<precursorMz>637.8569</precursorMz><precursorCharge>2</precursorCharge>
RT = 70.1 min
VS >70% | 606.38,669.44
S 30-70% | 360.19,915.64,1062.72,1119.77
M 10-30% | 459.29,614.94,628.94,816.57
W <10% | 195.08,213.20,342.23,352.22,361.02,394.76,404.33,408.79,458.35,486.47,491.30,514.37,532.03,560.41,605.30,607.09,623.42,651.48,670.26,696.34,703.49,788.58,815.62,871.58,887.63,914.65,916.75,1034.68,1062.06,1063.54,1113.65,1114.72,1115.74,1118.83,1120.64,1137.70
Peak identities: y2 at 213.20; y3 at 360.19; y4 at 459.29; y6 at 669.44; y8 at 871.58; b1 at 404.33; b3 at 606.38; b4 at 703.49; b5 at 816.57; b6 at 915.64; b7 at 1062.72; b8 at 1119.77; y6-H2O at 651.48; a5 at 788.58; a6 at 887.63; parent-H2O 2+ at 628.94; y3 M+1 at 361.02; y6 M+1 at 670.26; b6 M+1 at 916.75; b7 M+1 at 1063.54; b8 M+1 at 1120.64
Best hit: [TMTpro]-VSDPIVFGH
Match confidence: 0.99
Modified residues: a TMTpro tag on the N-terminus | Calculated mass: 1273.6991 Da | Explained intensity: 86% | Cleavages seen: 7 of 8 | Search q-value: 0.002 | Observed mass: 1273.699 Da

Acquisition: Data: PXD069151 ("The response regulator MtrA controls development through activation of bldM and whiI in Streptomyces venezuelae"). The sample was obtained from Streptomyces venezuelae. Sample conditions: strain: NRRL B-65442; material: mycelium from agar colonies; time: 5 days; mixed channels: wild type and mtrA deletion, each on MYM agar and R2YE agar; genome: NZ_CP018074.1. The peptides result from digestion with trypsin. Measured on Orbitrap Eclipse (CID). Expect fragment mass errors of up to 0.5 m/z.